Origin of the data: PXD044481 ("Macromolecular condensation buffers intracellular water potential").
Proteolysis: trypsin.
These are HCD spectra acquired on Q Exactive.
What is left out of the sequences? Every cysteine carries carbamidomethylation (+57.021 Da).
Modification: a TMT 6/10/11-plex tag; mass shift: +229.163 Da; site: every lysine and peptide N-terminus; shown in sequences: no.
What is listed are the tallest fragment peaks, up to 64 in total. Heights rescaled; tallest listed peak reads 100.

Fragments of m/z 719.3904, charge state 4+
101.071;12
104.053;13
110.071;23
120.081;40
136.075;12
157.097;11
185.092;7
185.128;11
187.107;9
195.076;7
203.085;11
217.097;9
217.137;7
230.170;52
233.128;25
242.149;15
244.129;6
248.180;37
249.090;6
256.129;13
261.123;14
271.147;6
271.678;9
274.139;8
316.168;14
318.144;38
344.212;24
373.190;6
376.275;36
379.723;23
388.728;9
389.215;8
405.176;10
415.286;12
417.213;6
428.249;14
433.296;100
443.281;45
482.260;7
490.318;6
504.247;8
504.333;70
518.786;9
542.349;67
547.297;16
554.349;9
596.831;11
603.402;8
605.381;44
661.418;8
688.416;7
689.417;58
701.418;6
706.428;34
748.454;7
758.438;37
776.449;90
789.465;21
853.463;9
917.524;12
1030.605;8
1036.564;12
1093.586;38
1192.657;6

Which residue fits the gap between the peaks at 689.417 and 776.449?
The gap amounts to 87.032; the matching residue is serine (S) at residue mass 87.032.

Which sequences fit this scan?
NVVFSPYGVSSVLAMLQM[+15.9949]TTAGK
Est. probability: 0.90
Close rivals: NVVFSPYGVSSVLAM[+15.9949]LQMTTAGK 0.05

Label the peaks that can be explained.
ion	m/z
y2	433.296
b5	776.449
y3	504.333
b3	542.349
b4	689.417
cleaved tag	230.170
b2	443.281
y4	605.381
F immonium	120.081
PYG internal	318.144
b8	1093.586
b5-H2O	758.438
y1	376.275
y5	706.428
PY-CO internal	233.128
b1	344.212
y6-CH4SO	789.465
LQ internal	242.149
PY internal	261.123
LAM internal	316.168
M immonium	104.053
VSS-H2O internal	256.129
Q immonium	101.071
a2	415.286
Y immonium	136.075
b7	1036.564
y7-CH4SO	917.524
AM internal	203.085
GV internal	157.097
LA internal	185.128
SPYG internal	405.176
y6	853.463
VS internal	187.107
a4	661.418
y8-CH4SO	1030.605
VSS internal	274.139
PYGVS internal	504.247
y7-H2O(2+)	482.260
a5	748.454
SP internal	185.092
y5-H2O	688.416
GVS internal	244.129
MLQ internal	373.190
b9	1192.657
M[+15.9949]T internal	249.090
PYGV internal	417.213

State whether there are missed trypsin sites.
None.